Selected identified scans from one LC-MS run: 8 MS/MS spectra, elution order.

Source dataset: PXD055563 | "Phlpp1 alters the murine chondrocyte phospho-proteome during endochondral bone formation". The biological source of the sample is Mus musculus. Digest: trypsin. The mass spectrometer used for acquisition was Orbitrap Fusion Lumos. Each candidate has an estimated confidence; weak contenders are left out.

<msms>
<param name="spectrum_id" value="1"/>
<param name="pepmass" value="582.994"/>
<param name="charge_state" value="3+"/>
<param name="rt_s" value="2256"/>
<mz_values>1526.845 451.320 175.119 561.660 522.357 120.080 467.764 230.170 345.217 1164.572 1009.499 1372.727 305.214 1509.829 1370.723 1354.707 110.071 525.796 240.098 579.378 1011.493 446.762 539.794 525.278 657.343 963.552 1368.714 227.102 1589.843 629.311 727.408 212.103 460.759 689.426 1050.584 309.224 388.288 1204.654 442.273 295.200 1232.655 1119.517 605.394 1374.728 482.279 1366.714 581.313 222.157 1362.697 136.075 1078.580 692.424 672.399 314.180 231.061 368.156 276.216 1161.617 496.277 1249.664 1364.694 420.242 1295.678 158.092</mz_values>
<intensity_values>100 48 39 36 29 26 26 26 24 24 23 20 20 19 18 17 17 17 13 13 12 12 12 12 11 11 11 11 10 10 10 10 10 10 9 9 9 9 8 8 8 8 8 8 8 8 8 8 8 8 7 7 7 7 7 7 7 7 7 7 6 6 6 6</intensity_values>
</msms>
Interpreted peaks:
y1 +K(+304.21) 451.320
y2 +A 522.357
b3 +(+304.21)-RLD 689.426
b3++ 345.217
b6++ +SGS 460.759
b7++ +A 496.277
b8 +S 1078.580
b8++ 539.794
y3-CH4SO 605.394
y4-CH4SO 692.424
b3-NH3 672.399
b9-CH4SO 1161.617
b10-CH4SO 1232.655
a8 1050.584
prec-CH4SO+++ 561.660
whole tag 305.214
Possible peptides:
#1 (+304.21)-RLDSGSASM(+15.99)AK(+304.21) [confident]
Intensity explained: 27%
Cleavages seen: 6 of 10
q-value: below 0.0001
Taxon: Mus musculus

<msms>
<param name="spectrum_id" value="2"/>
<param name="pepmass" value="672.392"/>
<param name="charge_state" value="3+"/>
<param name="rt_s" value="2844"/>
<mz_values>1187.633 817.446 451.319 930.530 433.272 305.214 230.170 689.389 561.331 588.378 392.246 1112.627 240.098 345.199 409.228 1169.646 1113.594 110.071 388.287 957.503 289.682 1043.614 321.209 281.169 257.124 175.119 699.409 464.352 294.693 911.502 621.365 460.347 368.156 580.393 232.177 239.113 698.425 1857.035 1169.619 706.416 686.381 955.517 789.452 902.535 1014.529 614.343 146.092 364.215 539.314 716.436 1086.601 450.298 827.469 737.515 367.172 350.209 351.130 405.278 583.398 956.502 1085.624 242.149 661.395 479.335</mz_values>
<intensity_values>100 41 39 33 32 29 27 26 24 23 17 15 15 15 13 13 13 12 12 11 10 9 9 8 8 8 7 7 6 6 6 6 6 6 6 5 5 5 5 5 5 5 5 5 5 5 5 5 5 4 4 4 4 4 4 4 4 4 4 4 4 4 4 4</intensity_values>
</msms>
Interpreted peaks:
y1 +K(+304.21) 451.319
y2 +H 588.378
y2++ 294.693
y3 +Q 716.436
b1 +(+304.21)-Q 433.272
b2 +Q 561.331
b3 +Q 689.389
b4 +Q 817.446
b5 +L 930.530
b6 +L 1043.614
y3-H2O 698.425
y3-NH3 699.409
y3-NH3++ 350.209
y4-NH3 827.469
a1 405.278
a3 661.395
a4 789.452
a5 902.535
immonium H 110.071
whole tag 305.214
Possible peptides:
#1 (+304.21)-QQQQLLQQQHK(+304.21) [probable]
#2 (+304.21)-QQQQLIQQQHK(+304.21) [unlikely]
The sequence fits with Ile and with Leu.
Intensity explained: 43%
Cleavages seen: 9 of 10

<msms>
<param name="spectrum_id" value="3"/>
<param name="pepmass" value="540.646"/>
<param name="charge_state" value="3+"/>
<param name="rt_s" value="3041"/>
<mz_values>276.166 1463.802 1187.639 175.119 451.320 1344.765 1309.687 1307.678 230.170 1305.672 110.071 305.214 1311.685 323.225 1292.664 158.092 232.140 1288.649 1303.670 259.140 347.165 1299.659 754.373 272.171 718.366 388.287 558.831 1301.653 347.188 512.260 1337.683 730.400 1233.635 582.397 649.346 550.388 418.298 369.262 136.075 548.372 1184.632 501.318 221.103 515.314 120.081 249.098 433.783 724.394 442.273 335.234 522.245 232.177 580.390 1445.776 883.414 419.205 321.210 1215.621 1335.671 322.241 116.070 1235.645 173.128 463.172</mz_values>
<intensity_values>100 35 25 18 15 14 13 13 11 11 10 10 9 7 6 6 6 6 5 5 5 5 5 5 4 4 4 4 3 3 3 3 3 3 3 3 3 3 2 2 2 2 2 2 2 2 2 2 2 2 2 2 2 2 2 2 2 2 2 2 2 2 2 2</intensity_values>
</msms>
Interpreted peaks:
y1 +R 175.119
y2 +T 276.166
y6 754.373
y7 +E 883.414
b1++ +(+304.21)-K(+304.21) 369.262
b2++ +E 433.783
b3++ +Y 515.314
b4++ +S 558.831
b6 +LD 1344.765
y1-NH3 158.092
y2-NH3 259.140
immonium Y 136.075
whole tag 305.214
Possible peptides:
#1 (+304.21)-K(+304.21)EYSLDTR [confident]
Intensity explained: 39%
Cleavages seen: 6 of 7
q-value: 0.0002
Taxon: Mus musculus

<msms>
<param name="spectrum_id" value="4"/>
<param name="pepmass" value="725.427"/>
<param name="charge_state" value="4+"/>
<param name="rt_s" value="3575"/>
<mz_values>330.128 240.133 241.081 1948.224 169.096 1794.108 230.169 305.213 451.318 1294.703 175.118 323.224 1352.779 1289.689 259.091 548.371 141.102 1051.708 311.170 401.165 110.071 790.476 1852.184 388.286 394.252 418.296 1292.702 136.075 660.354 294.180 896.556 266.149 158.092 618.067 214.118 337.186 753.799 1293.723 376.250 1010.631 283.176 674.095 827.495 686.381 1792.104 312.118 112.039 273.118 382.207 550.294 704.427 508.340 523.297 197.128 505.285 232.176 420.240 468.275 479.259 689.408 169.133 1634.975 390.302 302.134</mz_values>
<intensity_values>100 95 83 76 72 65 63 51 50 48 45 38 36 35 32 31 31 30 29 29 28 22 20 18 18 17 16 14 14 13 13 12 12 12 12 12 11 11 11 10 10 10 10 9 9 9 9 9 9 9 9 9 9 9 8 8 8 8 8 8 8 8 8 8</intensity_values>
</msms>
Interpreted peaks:
y1 +K(+304.21) 451.318
y4 +PAK(+304.21) 1051.708
y9 1852.184
y9+++ 618.067
y11++ +AP 1010.631
y11+++ 674.095
y14+++ +PAA 753.799
b2 +(+42.01)-SE 259.091
b3 +A 330.128
b4 +A 401.165
b2-H2O 241.081
b3-H2O 312.118
a3 302.134
int AAA 214.118
int AAP 240.133
int APP 266.149
int AAPA 311.170
int PAAP 337.186
int PAAPAA 479.259
int AEK(+304.21)A 704.427
int PPAEK(+304.21) 827.495
whole tag 305.213
Possible peptides:
#1 (+42.01)-SEAAPAAPAAAPPAEK(+304.21)APAK(+304.21)K(+304.21) [probable]
Intensity explained: 42%
Cleavages seen: 8 of 20
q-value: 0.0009
Taxon: Mus musculus

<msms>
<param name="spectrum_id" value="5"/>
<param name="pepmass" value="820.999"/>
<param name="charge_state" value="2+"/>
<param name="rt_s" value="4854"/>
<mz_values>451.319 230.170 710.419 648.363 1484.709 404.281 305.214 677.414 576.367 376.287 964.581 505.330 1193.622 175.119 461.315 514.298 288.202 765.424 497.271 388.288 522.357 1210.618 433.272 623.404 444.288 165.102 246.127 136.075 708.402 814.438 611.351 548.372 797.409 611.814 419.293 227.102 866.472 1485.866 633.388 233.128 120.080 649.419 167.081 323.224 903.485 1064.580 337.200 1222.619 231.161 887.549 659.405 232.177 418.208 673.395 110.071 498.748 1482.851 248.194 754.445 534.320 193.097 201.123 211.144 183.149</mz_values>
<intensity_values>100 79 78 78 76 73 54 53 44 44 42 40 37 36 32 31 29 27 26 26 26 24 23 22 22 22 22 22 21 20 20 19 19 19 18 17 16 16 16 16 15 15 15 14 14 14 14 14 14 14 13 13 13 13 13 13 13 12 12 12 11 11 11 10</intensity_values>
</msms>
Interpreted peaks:
y1 +K(+304.21) 451.319
y2 +A 522.357
y3 +T 623.404
y4 +M 754.445
y6 +PL 964.581
b1 +(+304.21)-V 404.281
b2 +T 505.330
b3 +A 576.367
b4 +T 677.414
b6 +PL 887.549
b4-H2O 659.405
a1 376.287
a3 548.372
a4 649.419
whole tag 305.214
Possible peptides:
#1 (+304.21)-VTATPLMTAK(+304.21) [confident]
Intensity explained: 33%
Cleavages seen: 8 of 9
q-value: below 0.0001
Taxon: Mus musculus

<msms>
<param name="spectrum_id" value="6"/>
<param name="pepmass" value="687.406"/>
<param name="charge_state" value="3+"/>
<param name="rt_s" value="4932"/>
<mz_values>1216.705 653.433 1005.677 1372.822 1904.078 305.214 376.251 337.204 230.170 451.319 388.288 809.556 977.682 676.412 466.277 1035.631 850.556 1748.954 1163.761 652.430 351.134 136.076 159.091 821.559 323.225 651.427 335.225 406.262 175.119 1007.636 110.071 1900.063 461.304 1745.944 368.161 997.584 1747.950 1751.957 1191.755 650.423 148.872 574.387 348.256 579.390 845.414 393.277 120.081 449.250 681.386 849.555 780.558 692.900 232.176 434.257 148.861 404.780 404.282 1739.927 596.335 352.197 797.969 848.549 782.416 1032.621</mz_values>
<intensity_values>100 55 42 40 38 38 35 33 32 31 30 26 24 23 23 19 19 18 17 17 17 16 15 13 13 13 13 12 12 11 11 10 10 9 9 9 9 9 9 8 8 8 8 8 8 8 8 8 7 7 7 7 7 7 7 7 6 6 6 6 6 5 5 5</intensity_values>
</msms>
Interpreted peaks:
y1 +R 175.119
y4 +PPP 466.277
y6 +PL 676.412
b1 +(+304.21)-E 434.257
b6++ 692.900
b8++ +PL 797.969
y3-NH3 352.197
y4-NH3 449.250
a1 406.262
immonium F 120.081
whole tag 305.214
Possible peptides:
#1 (+304.21)-ELFEK(+304.21)EPLPPPR [probable]
Intensity explained: 14%
Cleavages seen: 4 of 11
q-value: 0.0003

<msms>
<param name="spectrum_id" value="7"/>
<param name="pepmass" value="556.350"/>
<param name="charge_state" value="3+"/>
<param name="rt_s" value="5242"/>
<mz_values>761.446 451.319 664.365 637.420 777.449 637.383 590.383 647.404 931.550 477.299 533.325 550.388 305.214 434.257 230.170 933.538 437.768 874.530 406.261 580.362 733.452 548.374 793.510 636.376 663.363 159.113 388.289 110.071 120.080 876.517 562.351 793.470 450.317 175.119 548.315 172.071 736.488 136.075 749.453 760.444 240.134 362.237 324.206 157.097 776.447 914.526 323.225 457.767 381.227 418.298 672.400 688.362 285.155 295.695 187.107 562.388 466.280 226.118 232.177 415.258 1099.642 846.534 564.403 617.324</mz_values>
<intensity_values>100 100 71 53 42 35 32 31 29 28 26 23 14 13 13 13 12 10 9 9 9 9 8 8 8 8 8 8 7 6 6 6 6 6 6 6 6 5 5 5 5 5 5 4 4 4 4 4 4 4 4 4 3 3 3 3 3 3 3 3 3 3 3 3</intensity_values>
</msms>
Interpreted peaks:
y1 +K(+304.21) 451.319
y2 +V 550.388
y3 +S 637.420
y4 +V 736.488
y5 +G 793.510
b1 +(+304.21)-T 406.261
b2 +A 477.299
b3 +L 590.383
b4 +G 647.404
b5 +N 761.446
b6 +L 874.530
b7 +G 931.550
b7-NH3 914.526
b9-H2O 1099.642
a3 562.388
a5 733.452
a6 846.534
int GV 157.097
int VS-CO 159.113
int GN 172.071
int VS 187.107
int LGN 285.155
whole tag 305.214
Possible peptides:
#1 (+304.21)-TALGNLGVSVK(+304.21) [confident]
Intensity explained: 55%
Cleavages seen: 10 of 10
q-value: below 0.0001
Taxon: Mus musculus
Another precursor seems to contribute: (+304.21)-EVMIVGVGEK(+304.21), 3+, precursor 557.00. Ions: b2 533.325, y2 580.362, y3 637.383, b3 664.365, b4 777.449, y5 793.470, b5 876.517, b6 933.538

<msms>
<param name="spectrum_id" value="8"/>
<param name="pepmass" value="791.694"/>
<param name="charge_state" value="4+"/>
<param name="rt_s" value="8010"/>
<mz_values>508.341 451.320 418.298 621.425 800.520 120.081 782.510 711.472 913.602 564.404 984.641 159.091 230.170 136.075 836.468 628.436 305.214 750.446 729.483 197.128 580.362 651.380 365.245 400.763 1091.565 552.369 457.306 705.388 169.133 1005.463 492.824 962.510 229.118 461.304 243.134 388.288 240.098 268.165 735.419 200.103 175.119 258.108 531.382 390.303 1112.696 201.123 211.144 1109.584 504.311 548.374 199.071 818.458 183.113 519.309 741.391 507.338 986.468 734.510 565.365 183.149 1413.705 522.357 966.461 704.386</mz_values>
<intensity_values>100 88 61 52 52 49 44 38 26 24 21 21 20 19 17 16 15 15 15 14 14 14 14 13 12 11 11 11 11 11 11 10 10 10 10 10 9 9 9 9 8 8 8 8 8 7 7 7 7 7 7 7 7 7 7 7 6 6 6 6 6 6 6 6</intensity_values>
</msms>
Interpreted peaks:
y1 +K(+304.21) 451.320
y2 +G 508.341
y3 +L 621.425
y4 +L 734.510
b1 +(+304.21)-L 418.298
b3 +PL 628.436
b4 +T 729.483
b5 +A 800.520
b6 +L 913.602
b7 +A 984.641
b8 +Q 1112.696
b4-H2O 711.472
b5-H2O 782.510
a1 390.303
int SL-H2O 183.113
int PL-CO 183.149
int AQ 200.103
int SL 201.123
int PL 211.144
int QE-H2O 240.098
int LE 243.134
int QE 258.108
whole tag 305.214
Possible peptides:
#1 (+304.21)-LPLTALAQNMQEASAQLEESLLGK(+304.21) [probable]
Intensity explained: 56%
Cleavages seen: 11 of 23
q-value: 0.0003
Taxon: Mus musculus